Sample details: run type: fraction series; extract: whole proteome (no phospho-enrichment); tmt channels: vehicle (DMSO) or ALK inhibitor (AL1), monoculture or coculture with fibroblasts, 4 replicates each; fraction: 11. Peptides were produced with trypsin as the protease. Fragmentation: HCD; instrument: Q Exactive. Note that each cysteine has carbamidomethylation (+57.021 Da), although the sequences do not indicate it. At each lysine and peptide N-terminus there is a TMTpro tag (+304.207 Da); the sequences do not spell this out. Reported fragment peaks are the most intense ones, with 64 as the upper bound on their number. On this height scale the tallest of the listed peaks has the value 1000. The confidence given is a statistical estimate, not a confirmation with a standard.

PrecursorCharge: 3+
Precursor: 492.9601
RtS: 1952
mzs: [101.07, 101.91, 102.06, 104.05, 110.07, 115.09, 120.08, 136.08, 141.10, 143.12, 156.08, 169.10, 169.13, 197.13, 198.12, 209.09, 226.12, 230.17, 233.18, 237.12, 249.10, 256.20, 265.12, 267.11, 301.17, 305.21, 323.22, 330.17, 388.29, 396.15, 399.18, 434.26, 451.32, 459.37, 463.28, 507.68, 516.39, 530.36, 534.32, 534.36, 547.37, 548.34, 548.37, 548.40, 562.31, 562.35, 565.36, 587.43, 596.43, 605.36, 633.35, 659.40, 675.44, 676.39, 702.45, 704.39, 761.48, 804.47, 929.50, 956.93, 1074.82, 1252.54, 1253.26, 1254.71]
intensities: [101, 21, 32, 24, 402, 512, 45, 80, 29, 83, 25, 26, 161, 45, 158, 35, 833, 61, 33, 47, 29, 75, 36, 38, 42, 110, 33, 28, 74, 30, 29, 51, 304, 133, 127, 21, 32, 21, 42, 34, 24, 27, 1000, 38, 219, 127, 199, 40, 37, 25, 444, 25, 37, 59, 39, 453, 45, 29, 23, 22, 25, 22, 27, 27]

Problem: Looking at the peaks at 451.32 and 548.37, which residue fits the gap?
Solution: The gap amounts to 97.05; the matching residue is proline (P) at residue mass 97.05.

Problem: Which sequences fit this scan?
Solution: EGAAAPQPK
Confidence in the match: 0.99

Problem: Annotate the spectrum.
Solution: 451.32 is y1, 548.37 is y2, 434.26 is b1, 562.31 is b3, 633.35 is b4, 704.39 is b5, 929.50 is b7, 530.36 is y2-H2O, 659.40 is y3-NH3, 463.28 is a2, 534.32 is a3, 605.36 is a4, 676.39 is a5, 101.07 is immonium Q, 102.06 is immonium E, 305.21 is intact tag
Likely also present: TGVIEHEHPVNK [z=4] - 562.35 is b3, 565.36 is y2, 675.44 is b4, 761.48 is y4, 804.47 is b5